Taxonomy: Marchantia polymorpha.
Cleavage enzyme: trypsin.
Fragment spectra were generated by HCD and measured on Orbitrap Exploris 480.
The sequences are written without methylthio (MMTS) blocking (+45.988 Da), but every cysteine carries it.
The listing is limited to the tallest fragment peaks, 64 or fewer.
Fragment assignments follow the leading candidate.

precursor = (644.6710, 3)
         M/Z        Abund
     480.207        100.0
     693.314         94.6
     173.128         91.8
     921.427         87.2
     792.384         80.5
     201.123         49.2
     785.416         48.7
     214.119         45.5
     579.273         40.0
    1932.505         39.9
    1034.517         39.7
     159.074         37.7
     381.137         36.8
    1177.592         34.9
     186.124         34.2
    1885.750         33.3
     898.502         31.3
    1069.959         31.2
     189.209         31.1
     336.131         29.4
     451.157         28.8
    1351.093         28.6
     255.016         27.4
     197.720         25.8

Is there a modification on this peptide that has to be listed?
No modification to report.

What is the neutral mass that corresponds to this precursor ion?
(m/z − 1.00728) × 3 = 1930.991 Da.

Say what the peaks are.
381.14: y3+ +GCR
480.21: y4+ +V
579.27: y5+ +V
693.31: y6+ +N
792.38: y7+ +V
921.43: y8+ +E
1034.52: y9+ +L
201.12: b2+ +TV
785.42: b8+
898.50: b9+ +L
173.13: a2+
186.12: internal-VN-CO
214.12: internal-VN

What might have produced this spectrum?
TVTGIQGQLLEVNVVGCR
Conf.: 99%

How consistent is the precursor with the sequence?
We calculate m/z 644.6729, so the error is -2.9 ppm.

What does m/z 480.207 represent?
The peak at m/z 480.207 comes from y4+, that is, the last 4 residues (VGCR), charge 1+.